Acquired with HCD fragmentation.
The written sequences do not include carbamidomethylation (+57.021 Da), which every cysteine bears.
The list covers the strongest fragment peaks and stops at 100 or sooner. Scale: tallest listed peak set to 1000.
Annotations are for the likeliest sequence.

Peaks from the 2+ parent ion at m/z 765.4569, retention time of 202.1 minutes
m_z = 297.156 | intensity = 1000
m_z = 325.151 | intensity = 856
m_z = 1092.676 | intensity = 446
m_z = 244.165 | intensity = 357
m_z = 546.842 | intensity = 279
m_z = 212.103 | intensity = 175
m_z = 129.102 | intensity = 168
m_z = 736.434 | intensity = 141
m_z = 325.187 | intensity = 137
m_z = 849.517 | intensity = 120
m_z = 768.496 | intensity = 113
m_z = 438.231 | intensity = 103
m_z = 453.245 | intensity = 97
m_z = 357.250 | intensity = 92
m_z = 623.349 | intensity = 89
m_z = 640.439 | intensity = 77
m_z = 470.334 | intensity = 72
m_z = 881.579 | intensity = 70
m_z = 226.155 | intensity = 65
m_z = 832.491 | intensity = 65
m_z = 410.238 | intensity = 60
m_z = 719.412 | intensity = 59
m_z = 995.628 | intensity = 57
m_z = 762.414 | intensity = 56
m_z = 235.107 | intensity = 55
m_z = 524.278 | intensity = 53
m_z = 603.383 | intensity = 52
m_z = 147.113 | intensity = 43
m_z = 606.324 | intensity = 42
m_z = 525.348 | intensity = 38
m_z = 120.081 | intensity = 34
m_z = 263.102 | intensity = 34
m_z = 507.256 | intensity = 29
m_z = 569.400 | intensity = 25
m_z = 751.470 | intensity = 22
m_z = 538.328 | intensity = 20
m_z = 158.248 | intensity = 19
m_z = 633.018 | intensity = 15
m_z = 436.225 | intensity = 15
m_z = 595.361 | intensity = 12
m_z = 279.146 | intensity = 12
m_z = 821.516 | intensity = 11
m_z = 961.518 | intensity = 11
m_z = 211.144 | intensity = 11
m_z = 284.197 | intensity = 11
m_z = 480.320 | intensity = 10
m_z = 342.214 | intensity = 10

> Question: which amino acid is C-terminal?
K = lysine.

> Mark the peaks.
| m/z | ion |
|---|---|
| 147.113 | y1 |
| 244.165 | y2 |
| 357.250 | y3 |
| 470.334 | y4 |
| 569.400 | y5 |
| 640.439 | y6 |
| 768.496 | y7 |
| 881.579 | y8 |
| 995.628 | y9 |
| 1092.676 | y10 |
| 546.842 | y10^2+ |
| 603.383 | y11^2+ |
| 325.151 | b4 |
| 438.231 | b5 |
| 762.414 | b8 |
| 961.518 | b10 |
| 129.102 | y1-H2O |
| 226.155 | y2-H2O |
| 751.470 | y7-NH3 |
| 538.328 | y10-NH3^2+ |
| 297.156 | a4 |
| 410.238 | a5 |
| 211.144 | internal-LP |
| 212.103 | internal-PN |
| 284.197 | internal-AVL |
| 325.187 | internal-LPN |
| 453.245 | internal-PNIQ |
| 524.278 | internal-PNIQA |
| 623.349 | internal-PNIQAV |

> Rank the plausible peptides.
(-17.03)-QGGVLPNIQAVLLPK
Estimated probability: 99%

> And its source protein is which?
Histone H2A type 1-A (H2AC1, Q96QV6), residues 105 to 119 (other genes whose proteins hold it: 12).

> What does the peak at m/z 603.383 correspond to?
mz=603.383; ion=y11^2+; description=the last 11 residues (LPNIQAVLLPK), charge 2+

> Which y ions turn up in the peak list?
y1, y2, y3, y4, y5, y6, y7, y8, y9, y10 and y11.

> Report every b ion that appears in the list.
b4, b5, b8 and b10.